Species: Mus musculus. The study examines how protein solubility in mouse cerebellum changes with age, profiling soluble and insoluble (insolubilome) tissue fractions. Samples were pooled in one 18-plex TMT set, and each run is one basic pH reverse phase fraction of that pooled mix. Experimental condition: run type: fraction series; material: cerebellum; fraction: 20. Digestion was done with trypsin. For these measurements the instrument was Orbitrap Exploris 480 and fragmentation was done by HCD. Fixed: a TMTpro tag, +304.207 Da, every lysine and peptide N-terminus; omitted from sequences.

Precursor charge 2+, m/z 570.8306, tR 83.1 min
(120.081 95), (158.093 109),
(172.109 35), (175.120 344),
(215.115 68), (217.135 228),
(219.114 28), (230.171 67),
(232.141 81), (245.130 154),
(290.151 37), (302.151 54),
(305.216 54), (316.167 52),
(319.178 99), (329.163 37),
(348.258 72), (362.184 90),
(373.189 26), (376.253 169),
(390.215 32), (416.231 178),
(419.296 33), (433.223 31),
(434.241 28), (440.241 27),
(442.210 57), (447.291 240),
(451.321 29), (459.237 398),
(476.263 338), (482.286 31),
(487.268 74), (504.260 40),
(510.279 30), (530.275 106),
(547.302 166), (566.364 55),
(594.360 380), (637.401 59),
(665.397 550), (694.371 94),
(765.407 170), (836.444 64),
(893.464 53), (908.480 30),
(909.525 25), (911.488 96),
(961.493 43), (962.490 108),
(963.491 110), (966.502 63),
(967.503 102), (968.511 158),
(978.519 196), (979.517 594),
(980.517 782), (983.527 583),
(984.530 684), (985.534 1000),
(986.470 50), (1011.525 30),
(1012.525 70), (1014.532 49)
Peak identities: {"120.081": "F immonium", "158.093": "y1-NH3", "175.120": "y1", "215.115": "y2-NH3", "232.141": "y2", "290.151": "int. AFA", "302.151": "int. PFG", "305.216": "cleaved tag", "316.167": "int. FAP", "348.258": "a1", "362.184": "y3-NH3", "373.189": "int. APFG", "376.253": "b1", "419.296": "a2", "447.291": "b2", "459.237": "y4-NH3", "476.263": "y4", "530.275": "y5-NH3", "547.302": "y5", "566.364": "a3", "594.360": "b3", "637.401": "a4", "665.397": "b4", "694.371": "y6", "765.407": "y7", "909.525": "b6"}
Matches:
* AAFAPFGR (confidence 99%)
Mass error: +4.8 ppm | Share of listed intensity explained: 39% | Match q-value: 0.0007 | Protein: Cytotoxic granule associated RNA binding protein TIA1 (Tia1, P52912)